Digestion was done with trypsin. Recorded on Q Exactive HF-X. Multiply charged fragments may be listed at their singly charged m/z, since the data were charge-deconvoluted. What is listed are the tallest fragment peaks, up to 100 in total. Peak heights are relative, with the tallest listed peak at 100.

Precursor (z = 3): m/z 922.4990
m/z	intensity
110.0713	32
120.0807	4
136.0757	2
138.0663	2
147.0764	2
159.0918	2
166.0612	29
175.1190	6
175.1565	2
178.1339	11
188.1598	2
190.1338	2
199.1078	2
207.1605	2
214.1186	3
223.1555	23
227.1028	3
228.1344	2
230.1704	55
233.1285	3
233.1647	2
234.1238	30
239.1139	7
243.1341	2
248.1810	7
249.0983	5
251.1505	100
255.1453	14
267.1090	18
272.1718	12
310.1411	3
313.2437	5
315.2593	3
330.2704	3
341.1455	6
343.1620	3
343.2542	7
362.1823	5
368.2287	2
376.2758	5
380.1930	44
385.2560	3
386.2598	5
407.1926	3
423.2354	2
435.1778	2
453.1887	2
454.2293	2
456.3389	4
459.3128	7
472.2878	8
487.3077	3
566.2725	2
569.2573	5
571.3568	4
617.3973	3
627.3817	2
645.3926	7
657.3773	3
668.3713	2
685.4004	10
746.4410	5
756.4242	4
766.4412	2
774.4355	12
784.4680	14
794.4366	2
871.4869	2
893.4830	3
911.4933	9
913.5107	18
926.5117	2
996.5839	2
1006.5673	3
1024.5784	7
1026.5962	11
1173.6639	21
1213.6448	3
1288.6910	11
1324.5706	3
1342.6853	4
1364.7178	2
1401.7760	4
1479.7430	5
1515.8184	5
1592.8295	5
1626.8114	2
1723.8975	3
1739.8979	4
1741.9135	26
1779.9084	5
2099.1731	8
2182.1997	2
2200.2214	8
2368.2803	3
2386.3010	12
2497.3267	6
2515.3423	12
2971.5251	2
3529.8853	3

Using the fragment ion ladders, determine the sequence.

Taking the precursor at m/z 922.4990 with its charge of 3+, we get a neutral mass of 2764.475 Da.

y-ion ladder, read starting at the C-terminus, from H2O plus a proton (19.018):
y1 175.1190: +156.1012 = R
y2 272.1718: +97.0528 = P
y3 385.2560: +113.0842 = L/I
y4 472.2878: +87.0318 = S
y5 571.3568: +99.0690 = V
y6 685.4004: +114.0436 = N
y7 784.4680: +99.0676 = V
y8 913.5107: +129.0427 = E
y9 1026.5962: +113.0855 = L/I
y10 1173.6639: +147.0677 = F
y11 1288.6910: +115.0271 = D
y12 1401.7760: +113.0850 = L/I
y13 1515.8184: +114.0424 = N
y15 1741.9135: +226.0951 = a gap that fits E + P (order open)
y16 2099.1731: +357.2596 = K(+229.16)
y17 2200.2214: +101.0483 = T
y18 2386.3010: +186.0796 = W
y19 2515.3423: +129.0413 = E
Last y ion to MH+: 250.14 = a gap that fits H + L/I (order open)

b series | from N-terminus | start H+ (1.007):
b2 251.1505: +250.1432 = a gap that fits H + L/I (order open)
b3 380.1930: +129.0425 = E
b4 566.2725: +186.0795 = W
b6 1024.5784: +458.3059 = a gap that fits K(+229.16) + T (order open)
b? 1364.7178: +340.1394 = a gap, left open
b? 1592.8295: +228.1117 = a gap that fits D + L/I, or E + V, or M + P (order open)
b? 1739.8979: +147.0684 = F

What the steps support is <gap 250.1432>EWTK[TMT6plex]<gap 226.0951>NLDFLEVNVSLPR; they leave the rest open. Leu and Ile weigh the same, so both are written L.

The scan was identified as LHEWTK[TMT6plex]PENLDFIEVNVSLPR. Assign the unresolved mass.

LH weighs 250.143, for the gap of 250.1432.
PE weighs 226.095, for the gap of 226.0951.
Peptide mass: 2764.475 Da (calculated).

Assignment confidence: secure, 99%
What each peak is:
| m/z | ion |
|---|---|
| 110.0713 | imm H |
| 120.0807 | imm F |
| 159.0918 | imm W |
| 175.1190 | y1 |
| 199.1078 | internal-PE-CO |
| 214.1186 | internal-VN |
| 223.1555 | a2 |
| 227.1028 | internal-PE |
| 228.1344 | y4-NH3²⁺ |
| 230.1704 | intact tag |
| 239.1139 | internal-HE-CO |
| 243.1341 | internal-IE |
| 249.0983 | internal-HE-H2O |
| 251.1505 | b2 |
| 255.1453 | y2-NH3 |
| 267.1090 | internal-HE |
| 272.1718 | y2 |
| 341.1455 | internal-PEN |
| 343.1620 | internal-NLD |
| 362.1823 | b3-H2O |
| 368.2287 | y3-NH3 |
| 380.1930 | b3 |
| 385.2560 | y3 |
| 435.1778 | internal-HEW-H2O |
| 453.1887 | internal-HEW |
| 454.2293 | internal-PENL |
| 459.3128 | internal-TK[TMT6plex] |
| 472.2878 | y4 |
| 566.2725 | b4 |
| 569.2573 | internal-PENLD |
| 571.3568 | y5 |
| 627.3817 | internal-WTK[TMT6plex]-H2O |
| 645.3926 | internal-WTK[TMT6plex] |
| 668.3713 | y6-NH3 |
| 685.4004 | y6 |
| 774.4355 | internal-EWTK[TMT6plex] |
| 784.4680 | y7 |
| 913.5107 | y8 |
| 996.5839 | a6 |
| 1006.5673 | b6-H2O |
| 1024.5784 | b6 |
| 1026.5962 | y9 |
| 1173.6639 | y10 |
| 1288.6910 | y11 |
| 1364.7178 | b9 |
| 1401.7760 | y12 |
| 1515.8184 | y13 |
| 1592.8295 | b11 |
| 1723.8975 | y15-H2O |
| 1739.8979 | b12 |
| 1741.9135 | y15 |
| 2099.1731 | y16 |
| 2182.1997 | y17-H2O |
| 2200.2214 | y17 |
| 2368.2803 | y18-H2O |
| 2386.3010 | y18 |
| 2497.3267 | y19-H2O |
| 2515.3423 | y19 |